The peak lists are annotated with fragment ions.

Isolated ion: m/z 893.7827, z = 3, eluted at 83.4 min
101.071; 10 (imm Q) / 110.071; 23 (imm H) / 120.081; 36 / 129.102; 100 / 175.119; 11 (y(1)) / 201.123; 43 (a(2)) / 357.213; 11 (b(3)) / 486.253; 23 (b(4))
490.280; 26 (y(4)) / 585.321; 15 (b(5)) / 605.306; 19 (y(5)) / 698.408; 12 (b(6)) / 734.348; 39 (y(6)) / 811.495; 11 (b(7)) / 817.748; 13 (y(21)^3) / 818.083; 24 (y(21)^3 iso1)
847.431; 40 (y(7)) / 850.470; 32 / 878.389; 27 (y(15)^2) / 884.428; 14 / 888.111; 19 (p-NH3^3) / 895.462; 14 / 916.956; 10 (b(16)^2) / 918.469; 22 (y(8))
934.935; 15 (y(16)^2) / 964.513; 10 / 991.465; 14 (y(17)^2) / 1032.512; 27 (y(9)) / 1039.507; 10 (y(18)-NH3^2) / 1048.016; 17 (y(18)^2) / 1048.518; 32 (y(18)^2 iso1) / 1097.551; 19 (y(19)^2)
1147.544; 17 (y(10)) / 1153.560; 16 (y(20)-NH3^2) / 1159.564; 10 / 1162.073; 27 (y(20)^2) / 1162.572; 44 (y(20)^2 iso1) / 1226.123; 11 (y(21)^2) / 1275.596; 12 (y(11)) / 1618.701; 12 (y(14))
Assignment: DIKEVLLLHNNDQDNALEDLMAR
Assignment confidence: high, 99%
Runners-up: nothing close
Modifications: none
Formula: C113H187N33O40S
Theoretical neutral mass: 2678.3334 Da
Mass error: -2.7 ppm
Matched intensity: 76%
Bonds covered: 17 of 22
From protein: Ubiquitin-associated protein 1 (UBAP1, Q9NZ09)
Species: Homo sapiens
Order not fixed by the main ion series: D1-I2, N10-D12, L20-A22

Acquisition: The biological source of the sample is Homo sapiens. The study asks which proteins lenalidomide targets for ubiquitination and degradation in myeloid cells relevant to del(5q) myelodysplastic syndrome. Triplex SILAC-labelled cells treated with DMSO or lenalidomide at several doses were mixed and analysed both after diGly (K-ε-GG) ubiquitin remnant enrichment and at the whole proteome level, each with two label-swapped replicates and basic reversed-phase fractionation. Conditions of this sample: extract: whole proteome; method: triplex SILAC (light/medium/heavy), basic reversed-phase fractionation, Q Exactive; silac mix: light lenalidomide 1 uM, medium lenalidomide 10 uM, heavy DMSO; fraction: 08. Proteins were digested with trypsin. The data were collected using HCD fragmentation.